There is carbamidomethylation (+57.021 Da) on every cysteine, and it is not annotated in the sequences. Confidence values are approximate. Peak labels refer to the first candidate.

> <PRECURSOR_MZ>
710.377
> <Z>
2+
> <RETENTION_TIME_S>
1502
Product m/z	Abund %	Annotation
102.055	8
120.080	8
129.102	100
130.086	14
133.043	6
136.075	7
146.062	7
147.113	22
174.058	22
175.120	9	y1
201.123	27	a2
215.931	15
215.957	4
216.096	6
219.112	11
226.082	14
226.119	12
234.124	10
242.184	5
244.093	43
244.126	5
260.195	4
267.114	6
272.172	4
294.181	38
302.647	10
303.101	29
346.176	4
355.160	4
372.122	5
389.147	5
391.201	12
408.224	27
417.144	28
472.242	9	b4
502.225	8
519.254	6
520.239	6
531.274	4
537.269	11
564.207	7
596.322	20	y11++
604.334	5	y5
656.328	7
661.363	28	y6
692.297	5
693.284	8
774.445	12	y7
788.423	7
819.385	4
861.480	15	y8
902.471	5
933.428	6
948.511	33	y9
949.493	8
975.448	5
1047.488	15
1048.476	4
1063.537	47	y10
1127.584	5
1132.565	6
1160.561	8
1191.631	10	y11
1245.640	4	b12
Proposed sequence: DIKDSSLGSLTQR
Probability correct: 0.99
Formula: C58H102N18O23
Matched intensity: 26%
Source protein: 26S proteasome non ATPase regulatory subunit 7 (EmuJ_000687300, A0A068Y4B6)

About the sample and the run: Organism(s): Echinococcus multilocularis. Sample conditions: material: metacestode vesicle tissue; method: nanoLC C18, Q Exactive, data-dependent label-free. Digestion of the proteins employed trypsin. The experiment used HCD for fragmentation.